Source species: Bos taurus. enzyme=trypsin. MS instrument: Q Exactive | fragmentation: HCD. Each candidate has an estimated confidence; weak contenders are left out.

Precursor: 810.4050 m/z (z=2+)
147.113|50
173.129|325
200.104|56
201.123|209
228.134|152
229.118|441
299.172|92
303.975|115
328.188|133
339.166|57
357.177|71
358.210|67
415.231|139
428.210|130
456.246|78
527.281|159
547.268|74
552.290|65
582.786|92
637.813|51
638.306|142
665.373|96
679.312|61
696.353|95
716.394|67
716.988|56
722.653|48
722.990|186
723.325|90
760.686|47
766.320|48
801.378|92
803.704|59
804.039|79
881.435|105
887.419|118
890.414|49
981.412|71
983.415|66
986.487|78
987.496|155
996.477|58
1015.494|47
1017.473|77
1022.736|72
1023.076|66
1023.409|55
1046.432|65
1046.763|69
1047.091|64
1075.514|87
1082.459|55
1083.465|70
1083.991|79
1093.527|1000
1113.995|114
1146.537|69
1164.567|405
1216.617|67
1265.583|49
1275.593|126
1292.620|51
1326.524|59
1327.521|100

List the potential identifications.
VEVQAPDTDIHGPGGK
Probability: 0.99

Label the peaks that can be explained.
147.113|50 y1
173.129|325 n/a
200.104|56 internal-QA
201.123|209 a2
228.134|152 internal-VQ
229.118|441 b2
299.172|92 internal-VQA
303.975|115 n/a
328.188|133 b3
339.166|57 internal-EVQ-H2O
357.177|71 internal-EVQ
358.210|67 y4
415.231|139 y5
428.210|130 n/a
456.246|78 b4
527.281|159 b5
547.268|74 y11++
552.290|65 y6
582.786|92 y12++
637.813|51 y13-H2O++
638.306|142 y13-NH3++
665.373|96 y7
679.312|61 n/a
696.353|95 y14++
716.394|67 n/a
716.988|56 n/a
722.653|48 n/a
722.990|186 n/a
723.325|90 n/a
760.686|47 n/a
766.320|48 n/a
801.378|92 n/a
803.704|59 n/a
804.039|79 n/a
881.435|105 n/a
887.419|118 n/a
890.414|49 n/a
981.412|71 n/a
983.415|66 n/a
986.487|78 n/a
987.496|155 n/a
996.477|58 y10
1015.494|47 n/a
1017.473|77 n/a
1022.736|72 n/a
1023.076|66 n/a
1023.409|55 n/a
1046.432|65 n/a
1046.763|69 n/a
1047.091|64 n/a
1075.514|87 y11-H2O
1082.459|55 n/a
1083.465|70 n/a
1083.991|79 n/a
1093.527|1000 y11
1113.995|114 n/a
1146.537|69 n/a
1164.567|405 y12
1216.617|67 n/a
1265.583|49 n/a
1275.593|126 y13-NH3
1292.620|51 y13
1326.524|59 n/a
1327.521|100 n/a